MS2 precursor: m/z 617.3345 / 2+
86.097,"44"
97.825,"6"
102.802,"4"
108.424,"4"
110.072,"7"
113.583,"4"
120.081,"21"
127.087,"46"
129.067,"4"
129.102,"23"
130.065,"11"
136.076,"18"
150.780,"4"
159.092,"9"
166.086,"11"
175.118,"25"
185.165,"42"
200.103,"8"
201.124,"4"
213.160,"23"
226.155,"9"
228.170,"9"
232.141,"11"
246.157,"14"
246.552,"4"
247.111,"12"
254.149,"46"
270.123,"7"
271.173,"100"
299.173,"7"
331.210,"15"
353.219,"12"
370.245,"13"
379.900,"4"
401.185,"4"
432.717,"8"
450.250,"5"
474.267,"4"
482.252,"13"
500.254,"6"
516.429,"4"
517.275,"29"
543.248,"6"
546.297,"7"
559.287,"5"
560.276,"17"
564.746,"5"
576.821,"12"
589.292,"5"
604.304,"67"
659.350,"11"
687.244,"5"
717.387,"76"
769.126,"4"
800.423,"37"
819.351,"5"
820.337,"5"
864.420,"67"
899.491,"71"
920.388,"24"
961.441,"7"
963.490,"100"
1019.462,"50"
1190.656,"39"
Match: VK[Carbamyl]VM[Oxidation]LSGEVGR
Conf.: favoured
Close rivals: [Carbamyl]-VKVM[Oxidation]LSGEVGR (outside chance)
Protein: Large ribosomal subunit protein uL15 (rplO, Q9HWF4) | Protein's organism: Pseudomonas aeruginosa | Observed mass: 1232.654 Da
Annotated peaks under the best match:
imm. L/I: 86.097
y1: 175.118
LS internal: 201.124
y2: 232.141
VM[Oxidation] internal: 247.111
b2-17: 254.149
b2: 271.173
y3: 331.210
b3-17: 353.219
b3: 370.245
y8(2+): 432.717
y9-64(2+): 450.250
y9(2+): 482.252
b4-17: 500.254
b4: 517.275
y10-17(2+): 559.287
y6: 604.304
b6: 717.387
y8-64: 800.423
y8: 864.420
y9-64: 899.491
y9: 963.490

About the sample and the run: Taxonomy: Pseudomonas aeruginosa BWHPSA046. Experimental condition: strain: PAO1; material: total cell lysate; extract: streptavidin enrichment of desthiobiotin-clicked proteins. Digestion was done with trypsin. Acquisition was done on Q Exactive Plus. Fragment m/z values are singly charged equivalents where a charge could be assigned, and as recorded otherwise.